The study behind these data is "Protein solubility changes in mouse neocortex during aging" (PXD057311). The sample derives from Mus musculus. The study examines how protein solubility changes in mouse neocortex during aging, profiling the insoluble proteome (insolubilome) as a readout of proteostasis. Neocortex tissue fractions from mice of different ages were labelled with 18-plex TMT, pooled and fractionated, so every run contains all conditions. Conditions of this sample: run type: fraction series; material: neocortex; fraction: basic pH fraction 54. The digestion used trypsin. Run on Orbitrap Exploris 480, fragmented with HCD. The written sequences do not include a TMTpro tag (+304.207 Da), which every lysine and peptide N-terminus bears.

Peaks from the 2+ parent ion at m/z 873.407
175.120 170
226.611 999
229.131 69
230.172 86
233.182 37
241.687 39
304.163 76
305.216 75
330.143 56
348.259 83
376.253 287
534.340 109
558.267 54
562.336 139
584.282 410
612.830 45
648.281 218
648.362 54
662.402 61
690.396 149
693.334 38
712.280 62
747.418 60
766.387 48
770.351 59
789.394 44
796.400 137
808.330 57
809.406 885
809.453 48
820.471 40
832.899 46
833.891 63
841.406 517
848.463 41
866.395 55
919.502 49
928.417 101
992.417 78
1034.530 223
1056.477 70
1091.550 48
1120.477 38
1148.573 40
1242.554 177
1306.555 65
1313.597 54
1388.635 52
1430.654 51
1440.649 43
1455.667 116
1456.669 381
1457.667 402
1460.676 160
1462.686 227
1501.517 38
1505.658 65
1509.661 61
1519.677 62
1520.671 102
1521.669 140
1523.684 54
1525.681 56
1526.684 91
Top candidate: AWQGTADGGM[Oxidation]M[Oxidation]ER - secure, 99%
Cleavages seen: 11 of 12
Annotation:
175.120 170 y1
226.611 999 unknown
229.131 69 unknown
230.172 86 unknown
233.182 37 unknown
241.687 39 unknown
304.163 76 y2
305.216 75 cleaved tag
330.143 56 unknown
348.259 83 a1
376.253 287 b1
534.340 109 a2
558.267 54 unknown
562.336 139 b2
584.282 410 unknown
612.830 45 unknown
648.281 218 y6-CH4SO
648.362 54 unknown
662.402 61 a3
690.396 149 b3
693.334 38 unknown
712.280 62 y6
747.418 60 b4
766.387 48 unknown
770.351 59 unknown
789.394 44 unknown
796.400 137 unknown
808.330 57 unknown
809.406 885 unknown
809.453 48 unknown
820.471 40 a5
832.899 46 unknown
833.891 63 unknown
841.406 517 p-CH4SO++
848.463 41 b5
866.395 55 unknown
919.502 49 b6
928.417 101 unknown
992.417 78 y10-CH4SO
1034.530 223 b7
1056.477 70 unknown
1091.550 48 b8
1120.477 38 y11-CH4SO
1148.573 40 b9
1242.554 177 unknown
1306.555 65 y12-CH4SO
1313.597 54 unknown
1388.635 52 unknown
1430.654 51 unknown
1440.649 43 unknown
1455.667 116 unknown
1456.669 381 unknown
1457.667 402 unknown
1460.676 160 unknown
1462.686 227 unknown
1501.517 38 unknown
1505.658 65 unknown
1509.661 61 unknown
1519.677 62 unknown
1520.671 102 unknown
1521.669 140 unknown
1523.684 54 unknown
1525.681 56 unknown
1526.684 91 unknown